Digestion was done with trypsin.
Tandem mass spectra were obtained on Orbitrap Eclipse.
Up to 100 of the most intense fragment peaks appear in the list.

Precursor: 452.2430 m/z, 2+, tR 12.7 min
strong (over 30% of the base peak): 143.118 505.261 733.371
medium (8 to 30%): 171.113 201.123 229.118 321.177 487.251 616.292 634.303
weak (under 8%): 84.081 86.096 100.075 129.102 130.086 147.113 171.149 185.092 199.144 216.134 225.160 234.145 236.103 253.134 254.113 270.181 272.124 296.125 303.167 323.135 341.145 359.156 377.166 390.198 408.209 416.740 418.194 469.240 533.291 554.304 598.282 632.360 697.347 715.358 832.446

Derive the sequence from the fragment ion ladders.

The precursor, m/z 452.2430 with charge state 2+, has neutral mass 902.471 Da.

Series: y; read from: C-terminus; start: water plus a proton (19.018):
y1 147.113: +128.095 = K
y2 234.145: +87.032 = S
y3 321.177: +87.032 = S
y4 408.209: +87.032 = S
y5 505.261: +97.052 = P
y6 634.303: +129.042 = E
y7 733.371: +99.068 = V
y8 832.446: +99.075 = V
From the final y ion to the whole peptide (MH+): 71.03 = A

The b series goes from the N-terminus, and its starting value is a proton (1.007):
b2 171.113: +170.106 = possibly A + V, or G + L/I (order not shown)
b3 270.181: +99.068 = V

Peptide: AVVEPSSSK | calculated mass: 902.471 Da.

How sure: near certain
Fragment matches: y5 (505.26); a2 (143.12); y7 (733.37); b2 (171.11); y6-H2O (616.29); y6 (634.30); int VE-CO (201.12); int VE (229.12); y3 (321.18); y5-H2O (487.25); y4 (408.21); y5^2 (253.13); y1-H2O (129.10); imm(K-NH3) (84.08); y2 (234.15); b3 (270.18); int VV-CO (171.15); int PSS-H2O (254.11); y1 (147.11); int PSSS (359.16); y7-H2O (715.36); int PSS (272.12); int PS (185.09); y1-NH3 (130.09); y4-H2O (390.20); int VV (199.14); y2-H2O (216.13); y3-H2O (303.17); y8 (832.45)